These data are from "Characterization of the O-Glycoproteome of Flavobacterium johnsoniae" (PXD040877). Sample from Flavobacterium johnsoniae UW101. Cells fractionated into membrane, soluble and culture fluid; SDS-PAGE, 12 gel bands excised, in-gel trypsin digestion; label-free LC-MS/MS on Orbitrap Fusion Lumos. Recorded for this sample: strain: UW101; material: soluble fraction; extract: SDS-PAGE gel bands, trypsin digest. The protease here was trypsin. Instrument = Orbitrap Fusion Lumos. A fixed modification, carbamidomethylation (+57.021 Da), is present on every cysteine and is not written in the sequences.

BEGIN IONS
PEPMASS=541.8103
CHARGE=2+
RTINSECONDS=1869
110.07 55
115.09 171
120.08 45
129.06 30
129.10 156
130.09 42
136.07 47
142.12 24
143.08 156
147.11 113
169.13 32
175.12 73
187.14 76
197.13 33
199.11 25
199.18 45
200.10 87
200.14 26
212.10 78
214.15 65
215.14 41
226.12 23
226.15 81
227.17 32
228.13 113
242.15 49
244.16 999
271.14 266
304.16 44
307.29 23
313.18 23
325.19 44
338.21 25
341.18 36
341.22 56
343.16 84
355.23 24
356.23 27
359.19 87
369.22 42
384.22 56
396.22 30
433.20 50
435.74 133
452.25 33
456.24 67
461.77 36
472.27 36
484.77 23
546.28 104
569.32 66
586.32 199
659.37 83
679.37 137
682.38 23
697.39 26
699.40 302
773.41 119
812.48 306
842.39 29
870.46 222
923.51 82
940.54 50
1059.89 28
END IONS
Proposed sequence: AAQLLNIDPK (99%)
Chemical formula: C48H83N13O15; Calculated monoisotopic mass: 1081.6132 Da; Precursor mass error: -6.6 ppm; Explained intensity: 67%; Bond coverage: 8 of 9; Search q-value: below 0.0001; Species: Flavobacterium johnsoniae; Stretches of unproven order: none
Peak identities: {"a2": 115.09, "y1-H2O": 129.10, "y1-NH3": 130.09, "b2": 143.08, "y1": 147.11, "internal LL-CO": 199.18, "internal AQ": 200.10, "internal LN-CO": 200.14, "internal QL-CO": 214.15, "y2-H2O": 226.15, "internal LL": 227.17, "internal LN": 228.13, "internal QL": 242.15, "y2": 244.16, "b3": 271.14, "internal AQL": 313.18, "y3-H2O": 341.18, "internal LLN": 341.22, "internal NID": 343.16, "internal QLL": 355.23, "a4": 356.23, "y3": 359.19, "b4": 384.22, "internal LNID": 456.24, "y8-H2O++": 461.77, "y4": 472.27, "y5": 586.32, "y6": 699.40, "y7": 812.48, "y8-NH3": 923.51, "y8": 940.54}